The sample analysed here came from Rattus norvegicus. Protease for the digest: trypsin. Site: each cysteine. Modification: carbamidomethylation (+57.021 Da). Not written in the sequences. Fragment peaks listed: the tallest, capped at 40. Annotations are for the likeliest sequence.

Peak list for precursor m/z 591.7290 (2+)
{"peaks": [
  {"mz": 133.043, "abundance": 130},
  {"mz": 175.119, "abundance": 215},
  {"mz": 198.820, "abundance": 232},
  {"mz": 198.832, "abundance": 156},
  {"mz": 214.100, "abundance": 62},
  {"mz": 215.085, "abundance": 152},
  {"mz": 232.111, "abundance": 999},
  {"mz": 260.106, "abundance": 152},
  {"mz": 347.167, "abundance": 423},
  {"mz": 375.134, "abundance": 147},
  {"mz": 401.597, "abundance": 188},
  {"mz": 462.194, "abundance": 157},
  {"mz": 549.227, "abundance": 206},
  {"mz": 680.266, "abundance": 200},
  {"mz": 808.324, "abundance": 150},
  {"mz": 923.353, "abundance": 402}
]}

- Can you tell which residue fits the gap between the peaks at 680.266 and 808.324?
  A residue mass of 128.059, that of glutamine (Q), matches the observed gap of 128.058.

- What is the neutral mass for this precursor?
  By the relation M = (m/z − 1.00728) × 2, M is 1181.443 Da.

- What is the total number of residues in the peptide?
  Length: 10 residues.

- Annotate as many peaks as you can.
  175.119 (y1), 347.167 (y3), 462.194 (y4), 549.227 (y5), 680.266 (y6), 808.324 (y7), 923.353 (y8), 260.106 (b2), 375.134 (b3), 133.043 (a1), 232.111 (a2)

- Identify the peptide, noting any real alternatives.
  CVDQMSN[Deamidated]GDR (confident, 99%)

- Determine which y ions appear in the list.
  y1, y3, y4, y5, y6, y7 and y8.

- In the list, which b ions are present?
  b2 and b3.